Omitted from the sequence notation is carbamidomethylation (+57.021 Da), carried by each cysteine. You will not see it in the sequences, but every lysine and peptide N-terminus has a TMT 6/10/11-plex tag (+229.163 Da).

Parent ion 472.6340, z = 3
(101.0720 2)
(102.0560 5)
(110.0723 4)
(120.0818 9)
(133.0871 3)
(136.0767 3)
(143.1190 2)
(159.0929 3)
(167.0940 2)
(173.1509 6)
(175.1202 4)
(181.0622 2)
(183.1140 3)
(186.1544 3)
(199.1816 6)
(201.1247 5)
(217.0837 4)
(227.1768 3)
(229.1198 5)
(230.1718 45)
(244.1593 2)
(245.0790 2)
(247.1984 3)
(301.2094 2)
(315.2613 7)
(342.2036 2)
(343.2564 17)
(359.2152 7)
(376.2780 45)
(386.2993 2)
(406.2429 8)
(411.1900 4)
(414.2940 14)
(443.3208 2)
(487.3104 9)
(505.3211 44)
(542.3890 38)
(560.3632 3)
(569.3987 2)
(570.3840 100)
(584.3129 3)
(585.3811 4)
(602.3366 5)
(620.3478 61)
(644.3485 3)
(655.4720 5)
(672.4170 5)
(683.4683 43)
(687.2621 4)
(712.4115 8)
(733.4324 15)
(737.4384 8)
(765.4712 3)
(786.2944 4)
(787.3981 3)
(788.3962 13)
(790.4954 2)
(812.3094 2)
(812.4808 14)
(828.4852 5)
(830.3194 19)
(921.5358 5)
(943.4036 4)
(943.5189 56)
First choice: LAGVLLDEK (prob. 99%)
PTMs: only the fixed ones | Backbone bonds with an ion: 7 of 8 | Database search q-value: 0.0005 | Organism: Cupriavidus necator | Precursor neutral mass: 1414.880 Da
Ion assignments:
(101.0720 2) n/a
(102.0560 5) immonium E
(110.0723 4) n/a
(120.0818 9) n/a
(133.0871 3) n/a
(136.0767 3) n/a
(143.1190 2) n/a
(159.0929 3) n/a
(167.0940 2) n/a
(173.1509 6) n/a
(175.1202 4) n/a
(181.0622 2) n/a
(183.1140 3) n/a
(186.1544 3) n/a
(199.1816 6) int LL-28
(201.1247 5) int LD-28
(217.0837 4) int DE-28
(227.1768 3) int LL
(229.1198 5) int LD
(230.1718 45) whole tag
(244.1593 2) y2-18(2+)
(245.0790 2) int DE
(247.1984 3) n/a
(301.2094 2) n/a
(315.2613 7) a1
(342.2036 2) int LLD
(343.2564 17) b1
(359.2152 7) n/a
(376.2780 45) y1
(386.2993 2) a2
(406.2429 8) n/a
(411.1900 4) n/a
(414.2940 14) b2
(443.3208 2) a3
(487.3104 9) y2-18
(505.3211 44) y2
(542.3890 38) a4
(560.3632 3) n/a
(569.3987 2) n/a
(570.3840 100) b4
(584.3129 3) n/a
(585.3811 4) n/a
(602.3366 5) y3-18
(620.3478 61) y3
(644.3485 3) n/a
(655.4720 5) a5
(672.4170 5) n/a
(683.4683 43) b5
(687.2621 4) n/a
(712.4115 8) n/a
(733.4324 15) y4
(737.4384 8) n/a
(765.4712 3) n/a
(786.2944 4) n/a
(787.3981 3) n/a
(788.3962 13) n/a
(790.4954 2) n/a
(812.3094 2) n/a
(812.4808 14) n/a
(828.4852 5) n/a
(830.3194 19) n/a
(921.5358 5) n/a
(943.4036 4) n/a
(943.5189 56) n/a

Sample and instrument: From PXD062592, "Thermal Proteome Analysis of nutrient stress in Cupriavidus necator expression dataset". The sample was obtained from Cupriavidus necator H16. Sample conditions: strain: H16; material: cells. Digestion of the proteins employed trypsin. Instrument of acquisition: Q Exactive. Note that fragments of known charge are reported as if singly charged.